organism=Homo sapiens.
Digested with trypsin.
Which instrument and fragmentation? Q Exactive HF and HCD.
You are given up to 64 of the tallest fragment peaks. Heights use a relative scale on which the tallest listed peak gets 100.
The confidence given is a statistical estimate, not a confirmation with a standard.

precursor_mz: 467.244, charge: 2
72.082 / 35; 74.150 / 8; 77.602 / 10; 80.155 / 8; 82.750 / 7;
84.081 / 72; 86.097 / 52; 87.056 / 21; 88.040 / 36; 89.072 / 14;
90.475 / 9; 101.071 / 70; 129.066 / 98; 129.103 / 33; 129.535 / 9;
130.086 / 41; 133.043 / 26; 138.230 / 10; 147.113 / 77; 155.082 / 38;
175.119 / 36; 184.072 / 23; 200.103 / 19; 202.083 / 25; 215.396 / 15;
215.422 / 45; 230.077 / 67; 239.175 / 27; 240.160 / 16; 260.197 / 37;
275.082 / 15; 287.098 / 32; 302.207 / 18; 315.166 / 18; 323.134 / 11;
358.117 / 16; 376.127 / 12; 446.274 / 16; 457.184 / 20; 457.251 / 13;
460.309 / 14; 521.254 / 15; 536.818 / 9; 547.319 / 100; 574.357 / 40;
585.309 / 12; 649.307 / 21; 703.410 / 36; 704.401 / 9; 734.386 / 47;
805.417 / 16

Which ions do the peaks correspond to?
{"y1": 147.113, "y2": 260.197, "y4": 460.309, "y5": 574.357, "y6": 734.386, "y7": 805.417, "b2": 129.066, "b3": 200.103, "y1-H2O": 129.103, "y1-NH3": 130.086, "a2": 101.071, "internal-NTV": 315.166, "internal-C(+57.02)NT-H2O": 358.117, "internal-C(+57.02)NT": 376.127, "V immonium": 72.082, "K-NH3 immonium": 84.081, "L/I immonium": 86.097, "N immonium": 87.056, "C(cam) immonium": 133.043}

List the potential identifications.
AGAC(+57.02)NTVIK, probability 99%